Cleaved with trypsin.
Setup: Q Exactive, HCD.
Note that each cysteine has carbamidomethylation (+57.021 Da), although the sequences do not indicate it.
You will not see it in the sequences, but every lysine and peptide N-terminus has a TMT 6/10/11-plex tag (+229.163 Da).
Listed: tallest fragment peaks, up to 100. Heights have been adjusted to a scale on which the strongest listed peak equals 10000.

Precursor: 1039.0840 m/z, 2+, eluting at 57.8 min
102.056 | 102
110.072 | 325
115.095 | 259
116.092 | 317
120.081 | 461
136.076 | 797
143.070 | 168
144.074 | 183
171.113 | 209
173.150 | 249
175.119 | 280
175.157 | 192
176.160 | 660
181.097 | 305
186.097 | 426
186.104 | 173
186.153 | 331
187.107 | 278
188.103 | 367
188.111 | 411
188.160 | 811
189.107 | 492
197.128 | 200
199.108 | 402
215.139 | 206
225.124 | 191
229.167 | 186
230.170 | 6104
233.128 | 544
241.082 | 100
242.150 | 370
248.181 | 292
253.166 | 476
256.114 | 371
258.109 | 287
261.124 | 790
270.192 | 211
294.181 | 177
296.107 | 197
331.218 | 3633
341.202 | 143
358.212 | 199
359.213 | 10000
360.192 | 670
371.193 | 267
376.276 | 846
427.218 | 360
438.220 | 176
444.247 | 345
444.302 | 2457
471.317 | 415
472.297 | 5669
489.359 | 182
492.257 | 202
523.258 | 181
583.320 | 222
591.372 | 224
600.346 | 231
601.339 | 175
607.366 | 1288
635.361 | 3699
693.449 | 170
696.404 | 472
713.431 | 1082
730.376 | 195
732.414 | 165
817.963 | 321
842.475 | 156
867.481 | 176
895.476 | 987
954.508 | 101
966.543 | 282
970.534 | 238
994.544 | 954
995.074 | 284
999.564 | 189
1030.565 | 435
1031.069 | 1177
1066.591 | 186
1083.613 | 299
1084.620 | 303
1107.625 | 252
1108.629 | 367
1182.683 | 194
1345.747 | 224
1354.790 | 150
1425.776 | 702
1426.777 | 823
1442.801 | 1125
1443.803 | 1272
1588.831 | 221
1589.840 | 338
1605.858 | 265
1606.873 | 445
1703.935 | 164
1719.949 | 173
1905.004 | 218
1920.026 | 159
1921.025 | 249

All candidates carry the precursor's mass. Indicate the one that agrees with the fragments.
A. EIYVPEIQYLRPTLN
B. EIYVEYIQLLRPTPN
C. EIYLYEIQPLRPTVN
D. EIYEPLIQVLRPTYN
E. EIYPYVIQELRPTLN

E, i.e. EIYPYVIQELRPTLN.

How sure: confident, 99%
Fragment ions:
imm. E 102.056
imm. Y 136.076
internal PT-CO 171.113
internal PT-H2O 181.097
internal TL-H2O 197.128
internal PT 199.108
internal TL 215.139
whole tag 230.170
internal YP-CO 233.128
internal IQ 242.150
internal QE 258.109
internal YP 261.124
internal LR 270.192
a1 331.218
b1 359.213
internal PYV 360.192
internal IQE 371.193
y4-NH3 427.218
y4 444.247
a2 444.302
b2 472.297
internal YPYV 523.258
y5-NH3 583.320
y5 600.346
internal PYVIQ 601.339
a3 607.366
b3 635.361
y6-NH3 696.404
y6 713.431
internal PYVIQE 730.376
b4 732.414
y7 842.475
a5 867.481
b5 895.476
y8 970.534
b6 994.544
prec-NH3 2+ 1030.565
y9-NH3 1066.591
y9 1083.613
y9 iso1 1084.620
b7 1107.625
y10 1182.683
y11 1345.747
y12-NH3 1425.776
y12-NH3 iso1 1426.777
y12 1442.801
y12 iso1 1443.803
y13-NH3 1588.831
y13-NH3 iso1 1589.840
y13 1605.858
y13 iso1 1606.873